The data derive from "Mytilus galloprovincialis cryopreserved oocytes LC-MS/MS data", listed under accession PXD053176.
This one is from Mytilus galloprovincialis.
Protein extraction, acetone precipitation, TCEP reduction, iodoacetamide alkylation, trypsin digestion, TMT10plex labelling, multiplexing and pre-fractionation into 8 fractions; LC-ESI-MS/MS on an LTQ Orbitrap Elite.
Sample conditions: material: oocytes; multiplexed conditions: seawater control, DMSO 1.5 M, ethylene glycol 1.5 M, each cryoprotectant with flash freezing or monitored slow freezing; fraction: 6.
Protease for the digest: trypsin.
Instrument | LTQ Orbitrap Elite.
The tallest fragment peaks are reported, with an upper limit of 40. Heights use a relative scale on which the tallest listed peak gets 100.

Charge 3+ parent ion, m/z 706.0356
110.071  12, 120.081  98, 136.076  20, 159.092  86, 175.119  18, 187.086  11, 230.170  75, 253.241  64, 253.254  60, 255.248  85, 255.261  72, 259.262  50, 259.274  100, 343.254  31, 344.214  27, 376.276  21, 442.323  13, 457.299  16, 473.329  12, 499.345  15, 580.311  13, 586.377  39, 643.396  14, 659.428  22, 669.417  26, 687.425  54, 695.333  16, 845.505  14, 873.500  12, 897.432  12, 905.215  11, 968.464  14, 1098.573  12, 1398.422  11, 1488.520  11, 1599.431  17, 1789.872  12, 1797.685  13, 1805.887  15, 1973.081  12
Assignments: 175.119 -> y1, 580.311 -> y4, 695.333 -> y5, 897.432 -> y7, 968.464 -> y8, 343.254 -> b1, 442.323 -> b2, 499.345 -> b3, 586.377 -> b4, 687.425 -> b5, 873.500 -> b6, 669.417 -> b5-H2O, 659.428 -> a5, 845.505 -> a6, 120.081 -> Imm-F, 136.076 -> Imm-Y, 159.092 -> Imm-W, 230.170 -> intact tag
Best hit: (+229.16)-LVGSTWFQATTDEYIR 99%
Mods: a TMT 6/10/11-plex tag on the N-terminus
Calculated monoisotopic mass: 2115.0840 Da
Bond coverage: 11 of 15
Source protein: Uncharacterized protein (MGAL_10B036451, A0A8B6GCT4)
Observed mass: 2115.085 Da
Residues whose order the peaks leave open: F7-Q8, E13-I15